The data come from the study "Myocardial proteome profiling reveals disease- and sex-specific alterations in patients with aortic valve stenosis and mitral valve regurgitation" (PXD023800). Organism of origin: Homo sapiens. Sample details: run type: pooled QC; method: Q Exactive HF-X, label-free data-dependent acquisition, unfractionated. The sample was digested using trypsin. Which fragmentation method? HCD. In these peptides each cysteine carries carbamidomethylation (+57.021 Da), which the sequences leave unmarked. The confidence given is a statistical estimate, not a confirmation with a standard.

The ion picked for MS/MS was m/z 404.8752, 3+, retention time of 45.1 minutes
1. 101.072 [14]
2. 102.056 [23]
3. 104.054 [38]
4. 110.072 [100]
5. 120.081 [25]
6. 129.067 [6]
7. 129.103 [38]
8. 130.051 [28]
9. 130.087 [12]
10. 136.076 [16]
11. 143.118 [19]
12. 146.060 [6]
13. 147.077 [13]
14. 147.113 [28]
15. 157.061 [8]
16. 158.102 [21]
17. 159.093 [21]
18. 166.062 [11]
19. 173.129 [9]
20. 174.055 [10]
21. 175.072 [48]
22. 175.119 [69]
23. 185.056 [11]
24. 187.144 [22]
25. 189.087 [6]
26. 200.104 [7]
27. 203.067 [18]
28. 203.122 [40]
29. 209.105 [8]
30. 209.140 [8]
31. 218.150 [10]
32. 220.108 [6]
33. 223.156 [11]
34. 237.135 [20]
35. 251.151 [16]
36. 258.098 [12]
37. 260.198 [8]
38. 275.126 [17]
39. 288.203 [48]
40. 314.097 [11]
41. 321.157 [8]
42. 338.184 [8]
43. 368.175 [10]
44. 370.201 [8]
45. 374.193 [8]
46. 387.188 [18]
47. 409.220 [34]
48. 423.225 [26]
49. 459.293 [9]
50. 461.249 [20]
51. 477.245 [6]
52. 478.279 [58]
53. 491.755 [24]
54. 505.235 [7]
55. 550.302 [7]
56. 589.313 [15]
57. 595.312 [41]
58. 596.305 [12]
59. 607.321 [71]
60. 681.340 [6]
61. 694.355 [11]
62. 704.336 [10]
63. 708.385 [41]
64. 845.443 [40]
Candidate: MVHHLWAYR
Conf.: 99%
Alternatives: none
Modified residues: none
Molecular formula: C57H81N17O11S
Calculated mass: 1211.6022 Da
Error: +1.3 ppm
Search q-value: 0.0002
Species: Homo sapiens
Measured neutral mass: 1211.604 Da
Residues the ladder does not order: M1-V2, L5-W6
Labelled peaks:
- 104.054: immonium M
- 110.072: immonium H
- 136.076: immonium Y
- 159.093: immonium W
- 175.119: y1
- 203.122: a2
- 321.157: y2-NH3
- 338.184: y2
- 368.175: b3
- 374.193: int(VHH)
- 409.220: y3
- 423.225: y6²⁺
- 491.755: y7²⁺
- 505.235: b4
- 708.385: y5
- 845.443: y6